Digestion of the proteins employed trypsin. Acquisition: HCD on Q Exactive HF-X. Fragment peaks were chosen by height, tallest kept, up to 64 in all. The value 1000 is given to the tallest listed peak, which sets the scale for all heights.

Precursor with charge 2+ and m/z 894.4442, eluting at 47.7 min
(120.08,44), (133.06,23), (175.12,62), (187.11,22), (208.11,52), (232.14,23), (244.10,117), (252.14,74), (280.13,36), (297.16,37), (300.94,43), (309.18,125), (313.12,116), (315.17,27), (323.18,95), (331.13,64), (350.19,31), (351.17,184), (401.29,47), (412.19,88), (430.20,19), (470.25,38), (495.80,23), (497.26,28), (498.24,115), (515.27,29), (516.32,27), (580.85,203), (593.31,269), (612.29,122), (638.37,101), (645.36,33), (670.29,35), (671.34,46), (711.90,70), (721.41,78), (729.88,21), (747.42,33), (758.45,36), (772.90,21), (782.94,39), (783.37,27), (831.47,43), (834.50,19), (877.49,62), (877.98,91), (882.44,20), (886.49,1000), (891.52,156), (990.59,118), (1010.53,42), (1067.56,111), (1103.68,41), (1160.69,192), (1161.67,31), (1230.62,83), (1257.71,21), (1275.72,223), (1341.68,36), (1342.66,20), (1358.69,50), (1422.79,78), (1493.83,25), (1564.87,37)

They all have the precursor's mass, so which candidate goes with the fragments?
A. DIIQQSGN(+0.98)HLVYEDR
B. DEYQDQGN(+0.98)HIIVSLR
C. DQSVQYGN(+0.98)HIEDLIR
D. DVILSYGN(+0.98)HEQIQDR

C = DQSVQYGN(+0.98)HIEDLIR. Match counts for b and y ions: 1 for A, 1 for B, 13 for C and 1 for D.

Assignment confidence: fairly confident, 95%
What each peak is: 175.12 y1 +R; 401.29 y3 +LI; 516.32 y4 +D; 645.36 y5 +E; 758.45 y6 +I; 1010.53 y8 +N(+0.98)H; 1067.56 y9 +G; 1230.62 y10 +Y; 1358.69 y11 +Q; 772.90 y13(2+) +SV; 244.10 b2 +DQ; 331.13 b3 +S; 430.20 b4 +V; 497.26 y8-NH3(2+); 671.34 y11-NH3(2+); 313.12 b3-H2O; 412.19 b4-H2O; 297.16 int. QSV-H2O; 315.17 int. QSV